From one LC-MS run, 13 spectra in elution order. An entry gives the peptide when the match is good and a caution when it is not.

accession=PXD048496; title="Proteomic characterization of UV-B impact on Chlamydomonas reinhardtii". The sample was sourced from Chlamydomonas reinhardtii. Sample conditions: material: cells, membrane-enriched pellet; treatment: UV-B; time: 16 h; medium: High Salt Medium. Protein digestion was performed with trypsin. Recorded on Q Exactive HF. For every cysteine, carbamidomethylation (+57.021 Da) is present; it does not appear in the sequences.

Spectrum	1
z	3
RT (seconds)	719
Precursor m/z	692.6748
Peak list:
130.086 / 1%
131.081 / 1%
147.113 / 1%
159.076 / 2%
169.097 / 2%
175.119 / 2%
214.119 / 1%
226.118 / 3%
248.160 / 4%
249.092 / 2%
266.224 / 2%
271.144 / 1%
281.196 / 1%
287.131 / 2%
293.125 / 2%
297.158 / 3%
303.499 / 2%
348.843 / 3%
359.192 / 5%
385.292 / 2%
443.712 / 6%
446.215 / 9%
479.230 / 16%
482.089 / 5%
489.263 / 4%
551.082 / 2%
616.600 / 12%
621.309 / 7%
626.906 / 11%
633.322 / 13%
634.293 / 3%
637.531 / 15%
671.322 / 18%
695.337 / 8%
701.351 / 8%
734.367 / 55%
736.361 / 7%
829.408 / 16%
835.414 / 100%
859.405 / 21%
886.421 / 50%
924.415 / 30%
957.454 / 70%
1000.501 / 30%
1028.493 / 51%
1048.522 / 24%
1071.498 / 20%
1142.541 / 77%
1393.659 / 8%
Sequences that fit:
- SAMRPQGTGAANVTTNAAETK | 99%
Fragment ions:
130.086	y1-NH3
131.081	a2
147.113	y1
159.076	b2
214.119	int NV
226.118	int PQ
248.160	y2
359.192	y3-H2O
443.712	b9^2
446.215	b4
479.230	b10^2
621.309	b13^2
633.322	y6
671.322	b6
734.367	y7
829.408	b8
835.414	y8
886.421	b9
957.454	b10
1000.501	a11
1028.493	b11
1048.522	y10
1142.541	b12

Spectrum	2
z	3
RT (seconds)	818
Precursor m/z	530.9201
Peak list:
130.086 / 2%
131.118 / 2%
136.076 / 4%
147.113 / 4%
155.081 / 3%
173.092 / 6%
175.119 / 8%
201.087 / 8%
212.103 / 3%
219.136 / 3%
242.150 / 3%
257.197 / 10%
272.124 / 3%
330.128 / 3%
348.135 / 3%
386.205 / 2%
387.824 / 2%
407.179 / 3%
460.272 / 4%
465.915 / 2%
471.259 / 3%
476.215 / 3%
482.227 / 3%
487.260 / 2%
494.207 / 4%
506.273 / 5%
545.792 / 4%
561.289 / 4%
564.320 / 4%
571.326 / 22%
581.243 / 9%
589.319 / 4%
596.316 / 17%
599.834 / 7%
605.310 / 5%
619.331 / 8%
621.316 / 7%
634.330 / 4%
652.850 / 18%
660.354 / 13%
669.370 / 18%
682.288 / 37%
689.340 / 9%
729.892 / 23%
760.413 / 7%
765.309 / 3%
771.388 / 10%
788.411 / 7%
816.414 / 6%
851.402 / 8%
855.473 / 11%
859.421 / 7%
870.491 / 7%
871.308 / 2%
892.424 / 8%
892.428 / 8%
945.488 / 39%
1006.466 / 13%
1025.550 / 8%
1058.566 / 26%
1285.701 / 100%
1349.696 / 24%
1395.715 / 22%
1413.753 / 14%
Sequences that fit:
- AEEAAIGGPITSSGGHH | 90%
Fragment ions:
173.092	a2
201.087	b2
330.128	b3
407.179	y4
494.207	y5
581.243	y6
682.288	y7
892.428	y9
1006.466	y11

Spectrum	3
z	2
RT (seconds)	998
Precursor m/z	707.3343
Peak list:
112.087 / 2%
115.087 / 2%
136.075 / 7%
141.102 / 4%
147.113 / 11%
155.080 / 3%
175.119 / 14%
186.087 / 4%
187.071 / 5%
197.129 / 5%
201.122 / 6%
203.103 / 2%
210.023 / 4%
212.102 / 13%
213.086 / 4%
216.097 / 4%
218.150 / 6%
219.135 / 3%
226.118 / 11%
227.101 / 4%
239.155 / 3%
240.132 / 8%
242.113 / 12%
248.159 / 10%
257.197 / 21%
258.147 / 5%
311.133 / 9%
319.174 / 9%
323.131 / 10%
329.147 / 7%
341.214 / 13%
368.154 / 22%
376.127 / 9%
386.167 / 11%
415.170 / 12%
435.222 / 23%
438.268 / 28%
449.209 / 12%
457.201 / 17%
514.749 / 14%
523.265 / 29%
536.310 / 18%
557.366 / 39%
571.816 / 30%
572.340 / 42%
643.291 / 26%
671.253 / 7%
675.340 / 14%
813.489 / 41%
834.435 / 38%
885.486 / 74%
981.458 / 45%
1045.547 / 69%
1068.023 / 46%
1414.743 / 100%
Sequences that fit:
- [-17.0265]-QAADPNFDPEKAK | 90%
Fragment ions:
147.113	y1
155.080	a2
201.122	y2-NH3
218.150	y2
226.118	a3
523.265	y9^2
572.340	y5
834.435	y7

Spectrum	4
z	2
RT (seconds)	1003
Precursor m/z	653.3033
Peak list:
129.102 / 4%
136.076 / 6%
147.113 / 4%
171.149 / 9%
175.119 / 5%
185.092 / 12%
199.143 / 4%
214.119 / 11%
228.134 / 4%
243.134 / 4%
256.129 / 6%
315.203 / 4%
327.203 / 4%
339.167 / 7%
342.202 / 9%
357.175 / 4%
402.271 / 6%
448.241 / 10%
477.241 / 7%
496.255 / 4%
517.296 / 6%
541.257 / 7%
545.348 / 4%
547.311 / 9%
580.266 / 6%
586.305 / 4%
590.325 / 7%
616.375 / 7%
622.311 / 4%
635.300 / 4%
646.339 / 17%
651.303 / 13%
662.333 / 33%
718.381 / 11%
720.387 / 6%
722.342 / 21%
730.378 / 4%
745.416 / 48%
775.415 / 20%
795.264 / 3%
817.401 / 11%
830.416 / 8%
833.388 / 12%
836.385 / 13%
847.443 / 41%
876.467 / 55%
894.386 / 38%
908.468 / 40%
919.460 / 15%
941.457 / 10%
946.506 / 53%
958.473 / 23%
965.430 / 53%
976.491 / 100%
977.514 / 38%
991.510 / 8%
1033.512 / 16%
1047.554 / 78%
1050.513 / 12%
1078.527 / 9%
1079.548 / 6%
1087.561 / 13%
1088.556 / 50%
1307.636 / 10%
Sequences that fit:
- YSM[+15.9949]YVEDGVVK | 90%
Fragment ions:
129.102	y1-H2O
136.076	imm(Y)
147.113	y1
402.271	y4
517.296	y5
646.339	y6
745.416	y7
908.468	y8
991.510	y9-CH4SO

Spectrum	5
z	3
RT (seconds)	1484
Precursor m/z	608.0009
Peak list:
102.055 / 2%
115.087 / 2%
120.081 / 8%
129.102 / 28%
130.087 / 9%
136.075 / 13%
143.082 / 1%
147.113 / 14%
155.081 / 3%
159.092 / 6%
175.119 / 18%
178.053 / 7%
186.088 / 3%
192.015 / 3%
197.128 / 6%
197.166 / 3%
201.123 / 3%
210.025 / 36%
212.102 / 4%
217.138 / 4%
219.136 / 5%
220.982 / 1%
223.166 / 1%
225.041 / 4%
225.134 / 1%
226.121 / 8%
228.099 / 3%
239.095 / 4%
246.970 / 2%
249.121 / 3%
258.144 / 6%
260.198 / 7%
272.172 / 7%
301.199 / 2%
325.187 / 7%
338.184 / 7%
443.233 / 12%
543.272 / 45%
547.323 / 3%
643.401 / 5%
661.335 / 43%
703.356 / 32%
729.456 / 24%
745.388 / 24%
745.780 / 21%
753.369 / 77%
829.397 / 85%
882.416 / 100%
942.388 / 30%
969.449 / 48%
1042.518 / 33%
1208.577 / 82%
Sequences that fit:
- KIM[+15.9949]EINPNHDIIAGIK | 90%
Fragment ions:
102.055	imm(E)
129.102	y1-H2O
130.087	y1-NH3
147.113	y1
260.198	y2
325.187	int INP
661.335	b11^2
729.456	y7
745.388	b6
1208.577	b10

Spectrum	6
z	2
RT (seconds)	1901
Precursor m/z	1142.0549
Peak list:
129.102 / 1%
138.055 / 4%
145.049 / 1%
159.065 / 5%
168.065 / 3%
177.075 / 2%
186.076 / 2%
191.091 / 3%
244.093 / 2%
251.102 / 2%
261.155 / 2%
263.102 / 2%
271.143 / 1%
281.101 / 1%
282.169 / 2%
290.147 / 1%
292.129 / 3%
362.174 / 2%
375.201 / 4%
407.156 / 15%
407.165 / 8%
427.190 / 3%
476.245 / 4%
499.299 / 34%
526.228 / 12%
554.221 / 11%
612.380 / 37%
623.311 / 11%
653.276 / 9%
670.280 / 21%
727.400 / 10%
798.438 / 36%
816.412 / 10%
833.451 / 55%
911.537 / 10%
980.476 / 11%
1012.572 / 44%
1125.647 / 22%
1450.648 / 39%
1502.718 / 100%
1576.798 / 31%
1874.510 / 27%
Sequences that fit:
- YQDFVKPGSANQDPIFTNNK | 90%
Fragment ions:
129.102	y1-H2O
244.093	int QD
261.155	y2
263.102	int DF
292.129	b2
375.201	y3
407.156	b3
427.190	int PGSAN
476.245	y4
526.228	a4
554.221	b4
623.311	y5
816.412	y7-NH3
833.451	y7
1450.648	b13
1502.718	y14

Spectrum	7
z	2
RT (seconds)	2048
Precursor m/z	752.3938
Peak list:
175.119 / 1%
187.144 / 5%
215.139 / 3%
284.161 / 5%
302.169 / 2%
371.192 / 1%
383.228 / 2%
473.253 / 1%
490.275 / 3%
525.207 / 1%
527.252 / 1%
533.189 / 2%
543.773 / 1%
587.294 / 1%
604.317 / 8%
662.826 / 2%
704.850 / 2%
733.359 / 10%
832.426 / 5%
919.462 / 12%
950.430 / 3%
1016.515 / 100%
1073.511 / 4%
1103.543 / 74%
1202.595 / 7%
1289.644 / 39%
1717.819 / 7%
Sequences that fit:
- TLSVSPSVENPAFR | 99%
Fragment ions:
175.119	y1
187.144	a2
215.139	b2
284.161	b3-H2O
302.169	b3
371.192	int SVSP
383.228	b4-H2O
473.253	y4-NH3
490.275	y4
587.294	y5-NH3
604.317	y5
733.359	y6
832.426	y7
919.462	y8
1016.515	y9
1103.543	y10
1202.595	y11
1289.644	y12

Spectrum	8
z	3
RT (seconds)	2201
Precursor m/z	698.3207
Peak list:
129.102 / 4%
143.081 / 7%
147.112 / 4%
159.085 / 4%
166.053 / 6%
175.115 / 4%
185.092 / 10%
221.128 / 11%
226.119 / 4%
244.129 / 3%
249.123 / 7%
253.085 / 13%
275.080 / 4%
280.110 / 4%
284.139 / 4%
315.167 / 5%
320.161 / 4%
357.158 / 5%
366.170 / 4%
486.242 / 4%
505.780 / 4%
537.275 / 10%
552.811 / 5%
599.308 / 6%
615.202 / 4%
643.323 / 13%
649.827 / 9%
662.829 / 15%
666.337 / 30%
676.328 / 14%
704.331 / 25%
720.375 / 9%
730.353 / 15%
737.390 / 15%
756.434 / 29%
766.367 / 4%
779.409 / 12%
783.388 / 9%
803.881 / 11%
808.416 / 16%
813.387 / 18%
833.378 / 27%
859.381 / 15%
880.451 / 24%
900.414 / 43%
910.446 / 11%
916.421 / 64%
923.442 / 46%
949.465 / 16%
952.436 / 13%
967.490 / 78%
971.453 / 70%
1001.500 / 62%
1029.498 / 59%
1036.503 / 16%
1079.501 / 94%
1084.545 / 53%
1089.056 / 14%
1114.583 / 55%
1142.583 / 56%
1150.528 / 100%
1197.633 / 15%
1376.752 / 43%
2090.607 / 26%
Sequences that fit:
- AAANCFCTLLASHSDNNVK | 99%
Fragment ions:
129.102	y1-H2O
143.081	b2
147.112	y1
599.308	y11^2
649.827	y12^2
676.328	y6
813.387	y7
900.414	y8
971.453	y9
1084.545	y10
1197.633	y11

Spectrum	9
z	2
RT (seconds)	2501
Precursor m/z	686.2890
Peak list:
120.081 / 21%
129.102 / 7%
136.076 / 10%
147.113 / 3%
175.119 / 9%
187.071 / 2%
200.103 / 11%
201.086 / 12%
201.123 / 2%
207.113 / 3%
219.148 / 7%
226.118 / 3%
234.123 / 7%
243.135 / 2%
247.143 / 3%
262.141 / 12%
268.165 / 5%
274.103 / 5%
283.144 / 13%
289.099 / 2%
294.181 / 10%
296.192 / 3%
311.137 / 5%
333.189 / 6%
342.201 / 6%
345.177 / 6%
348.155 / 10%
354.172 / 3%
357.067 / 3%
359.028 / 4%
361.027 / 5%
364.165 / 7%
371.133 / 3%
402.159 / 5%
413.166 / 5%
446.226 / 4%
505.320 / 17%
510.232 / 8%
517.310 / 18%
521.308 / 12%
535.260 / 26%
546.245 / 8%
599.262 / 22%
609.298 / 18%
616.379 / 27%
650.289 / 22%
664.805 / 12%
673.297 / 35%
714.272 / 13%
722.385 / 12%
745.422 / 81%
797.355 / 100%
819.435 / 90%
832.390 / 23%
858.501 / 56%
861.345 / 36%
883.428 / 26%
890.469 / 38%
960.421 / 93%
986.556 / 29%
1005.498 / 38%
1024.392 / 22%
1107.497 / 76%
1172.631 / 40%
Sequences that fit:
- AEFYFDYNM[+15.9949]R | 90%
Fragment ions:
120.081	imm(F)
136.076	imm(Y)
175.119	y1
201.086	b2
348.155	b3
535.260	y4-CH4SO
599.262	y4
650.289	y5-CH4SO
797.355	y6-CH4SO
861.345	y6
960.421	y7-CH4SO
1107.497	y8-CH4SO
Apparently also in the isolation window: ISGEQLEVAIASR [z=2] - b2 201.123, y3 333.189, y5 517.310, y6 616.379, y7 745.422, y8 858.501, y11 1172.631

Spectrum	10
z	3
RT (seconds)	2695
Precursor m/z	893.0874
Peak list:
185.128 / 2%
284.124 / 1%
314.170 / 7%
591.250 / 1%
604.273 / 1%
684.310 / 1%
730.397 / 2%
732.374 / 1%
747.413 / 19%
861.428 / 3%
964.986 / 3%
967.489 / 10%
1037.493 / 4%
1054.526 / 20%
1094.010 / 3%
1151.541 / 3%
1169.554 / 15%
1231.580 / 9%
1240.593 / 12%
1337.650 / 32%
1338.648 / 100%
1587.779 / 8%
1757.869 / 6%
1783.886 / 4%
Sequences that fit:
- TGAM[+15.9949]NSGDGIAVGWLGHASFKDQEGR | 60%
Fragment ions:
604.273	y5
732.374	y6
861.428	y7-H2O
1037.493	y9
1231.580	y11
1587.779	y14
1757.869	y16

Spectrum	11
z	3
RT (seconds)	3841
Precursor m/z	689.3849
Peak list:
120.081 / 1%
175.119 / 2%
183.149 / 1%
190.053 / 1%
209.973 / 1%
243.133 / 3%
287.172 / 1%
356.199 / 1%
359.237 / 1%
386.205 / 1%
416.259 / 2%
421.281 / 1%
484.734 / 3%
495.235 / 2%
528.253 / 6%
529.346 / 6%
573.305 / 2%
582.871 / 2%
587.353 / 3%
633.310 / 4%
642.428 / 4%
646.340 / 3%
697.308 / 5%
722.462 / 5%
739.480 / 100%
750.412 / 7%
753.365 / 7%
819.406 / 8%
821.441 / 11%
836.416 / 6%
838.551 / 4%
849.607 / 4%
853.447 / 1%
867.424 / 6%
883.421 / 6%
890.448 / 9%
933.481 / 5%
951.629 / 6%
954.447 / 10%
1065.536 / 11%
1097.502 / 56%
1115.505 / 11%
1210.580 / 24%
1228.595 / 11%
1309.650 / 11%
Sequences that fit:
- EPYRPQNTELVPLLLQR | 90%
Fragment ions:
175.119	y1
243.133	int EL
416.259	y3
484.734	b8-H2O^2
528.253	b4-H2O
529.346	y4
642.428	y5
722.462	y6-NH3
739.480	y6
753.365	b6-H2O
838.551	y7
867.424	b7-H2O
951.629	y8
1097.502	b9-H2O
1115.505	b9
1210.580	b10-H2O
1228.595	b10
1309.650	b11-H2O

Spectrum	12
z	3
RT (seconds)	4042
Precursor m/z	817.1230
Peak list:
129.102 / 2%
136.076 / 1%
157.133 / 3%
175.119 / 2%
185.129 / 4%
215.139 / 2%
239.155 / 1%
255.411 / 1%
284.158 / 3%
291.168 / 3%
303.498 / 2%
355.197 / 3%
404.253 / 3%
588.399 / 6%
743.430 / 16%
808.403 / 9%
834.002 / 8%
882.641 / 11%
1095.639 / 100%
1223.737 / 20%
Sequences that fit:
- LASTLEDLNPTAKPLAAPELLSGK | 90%
Fragment ions:
129.102	y1-H2O
157.133	a2
185.129	b2
215.139	int TL
291.168	y3
355.197	b4-H2O
404.253	y4
743.430	y7
1095.639	y11
1223.737	y12

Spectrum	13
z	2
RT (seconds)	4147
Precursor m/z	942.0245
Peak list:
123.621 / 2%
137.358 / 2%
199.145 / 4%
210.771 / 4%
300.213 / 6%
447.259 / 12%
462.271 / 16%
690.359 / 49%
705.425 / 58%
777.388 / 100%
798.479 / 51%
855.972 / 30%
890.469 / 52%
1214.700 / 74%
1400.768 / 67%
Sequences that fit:
- VVVGQDALMATPAASALIR | 60%
Fragment ions:
199.145	b2
798.479	y8
1214.700	y12
1400.768	y14